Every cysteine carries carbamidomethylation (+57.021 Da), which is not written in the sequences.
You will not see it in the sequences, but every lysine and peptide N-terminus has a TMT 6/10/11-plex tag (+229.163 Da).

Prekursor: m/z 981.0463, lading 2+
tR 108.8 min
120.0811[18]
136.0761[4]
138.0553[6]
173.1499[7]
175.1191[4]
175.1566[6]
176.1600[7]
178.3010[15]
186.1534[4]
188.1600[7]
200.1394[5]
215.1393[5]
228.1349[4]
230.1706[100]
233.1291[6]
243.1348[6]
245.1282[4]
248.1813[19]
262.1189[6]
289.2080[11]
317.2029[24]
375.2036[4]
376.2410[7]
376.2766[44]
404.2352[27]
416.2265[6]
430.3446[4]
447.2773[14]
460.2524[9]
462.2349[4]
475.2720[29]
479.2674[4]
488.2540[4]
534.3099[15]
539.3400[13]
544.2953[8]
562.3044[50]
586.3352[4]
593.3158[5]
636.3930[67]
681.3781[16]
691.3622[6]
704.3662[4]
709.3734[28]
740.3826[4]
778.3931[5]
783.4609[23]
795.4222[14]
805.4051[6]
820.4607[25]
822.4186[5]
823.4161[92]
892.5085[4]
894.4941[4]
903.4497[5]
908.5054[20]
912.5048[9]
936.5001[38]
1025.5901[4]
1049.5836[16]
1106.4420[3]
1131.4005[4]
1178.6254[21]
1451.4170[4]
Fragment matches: 376.2766 -> y1 +K, 539.3400 -> y2 +Y, 636.3930 -> y3 +P, 783.4609 -> y4 +F, 912.5048 -> y5 +E, 1025.5901 -> y6 +I, 317.2029 -> b1 +S, 404.2352 -> b2 +S, 475.2720 -> b3 +A, 562.3044 -> b4 +S, 709.3734 -> b5 +F, 823.4161 -> b6 +N, 936.5001 -> b7 +I, 1049.5836 -> b8 +I, 1178.6254 -> b9 +E, 894.4941 -> y5-H2O, 544.2953 -> b4-H2O, 691.3622 -> b5-H2O, 805.4051 -> b6-H2O, 289.2080 -> a1, 376.2410 -> a2, 447.2773 -> a3, 534.3099 -> a4, 681.3781 -> a5, 795.4222 -> a6, 908.5054 -> a7, 200.1394 -> internal NI-CO, 215.1393 -> internal IE-CO, 228.1349 -> internal NI, 243.1348 -> internal IE, 245.1282 -> internal FP, 262.1189 -> internal FN, 375.2036 -> internal FNI, 462.2349 -> internal SFNI, 120.0811 -> imm(F), 136.0761 -> imm(Y), 230.1706 -> tag ion
Top hit: SSASFNIIEFPYK
P(correct): 0.99
Modifications: only the fixed ones
Calculated monoisotopic mass: 1960.0712 Da
Precursor error: +3.5 ppm
Backbone bonds with an ion: 12 of 12
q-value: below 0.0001
Source protein: Integrin alpha-V (Itgav, P43406)
Organism: Mus musculus
Neutral mass: 1960.078 Da

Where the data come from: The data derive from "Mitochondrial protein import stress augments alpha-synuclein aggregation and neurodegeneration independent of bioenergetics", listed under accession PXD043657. Taxon: Mus musculus. The sample: material: spinal cord, Triton X-100 insoluble fraction; extract: 0.5% Triton X-100 insoluble fraction. Enzyme used for proteolysis: trypsin. The peptides were measured on Orbitrap Fusion Lumos.